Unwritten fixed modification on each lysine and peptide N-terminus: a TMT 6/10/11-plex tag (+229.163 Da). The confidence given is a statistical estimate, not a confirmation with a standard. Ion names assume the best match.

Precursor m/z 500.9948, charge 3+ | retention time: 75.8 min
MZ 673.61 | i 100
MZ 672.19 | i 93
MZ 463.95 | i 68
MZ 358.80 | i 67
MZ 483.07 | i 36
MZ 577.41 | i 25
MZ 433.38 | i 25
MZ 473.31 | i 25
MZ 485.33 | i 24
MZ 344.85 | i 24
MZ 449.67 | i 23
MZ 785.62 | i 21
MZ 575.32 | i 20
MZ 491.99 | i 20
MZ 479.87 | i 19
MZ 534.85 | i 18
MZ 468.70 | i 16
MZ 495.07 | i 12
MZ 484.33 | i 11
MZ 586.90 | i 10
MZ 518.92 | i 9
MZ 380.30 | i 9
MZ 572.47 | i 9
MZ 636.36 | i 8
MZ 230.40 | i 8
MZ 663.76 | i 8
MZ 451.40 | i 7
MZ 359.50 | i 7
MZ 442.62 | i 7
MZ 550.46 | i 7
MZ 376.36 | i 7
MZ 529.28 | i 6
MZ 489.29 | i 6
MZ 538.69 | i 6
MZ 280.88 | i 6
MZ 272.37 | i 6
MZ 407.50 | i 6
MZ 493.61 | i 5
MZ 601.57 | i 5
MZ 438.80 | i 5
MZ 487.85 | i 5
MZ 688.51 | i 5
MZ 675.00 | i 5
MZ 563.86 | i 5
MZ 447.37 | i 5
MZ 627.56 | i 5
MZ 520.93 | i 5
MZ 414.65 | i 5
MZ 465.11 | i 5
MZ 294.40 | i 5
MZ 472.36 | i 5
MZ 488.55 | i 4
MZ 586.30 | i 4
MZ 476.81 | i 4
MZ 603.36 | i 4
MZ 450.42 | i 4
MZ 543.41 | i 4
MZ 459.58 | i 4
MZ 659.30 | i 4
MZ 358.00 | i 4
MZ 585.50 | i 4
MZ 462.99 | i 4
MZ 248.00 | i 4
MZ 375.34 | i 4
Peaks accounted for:
ion	m/z
y1	376.36
y2	433.38
y4	575.32
y5^2	344.85
b2^2	358.80
b4^2	463.95
b6^2	534.85
y6 or a3	785.62
precursor-H2O^3	495.07
Putative peptide: KEPLAAGK
ID confidence: very high
Could also be: -
Modified residues: only the fixed ones
Theoretical neutral mass: 1499.9644 Da
Mass error: -1.2 ppm
Matched intensity: 29%
Bonds covered: 5 of 7
Source protein: Microtubule-associated protein 1B (Map1b, P14873)
Protein positions: 765-772
Protein's organism: Mus musculus
Observed mass: 1499.963 Da

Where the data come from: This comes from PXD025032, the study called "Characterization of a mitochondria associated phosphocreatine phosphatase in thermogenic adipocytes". Species of origin: Mus musculus. The protein sample was treated with trypsin for digestion. Run on Orbitrap Fusion Lumos, fragmented with CID. Fragment m/z values are accurate only to about 0.5.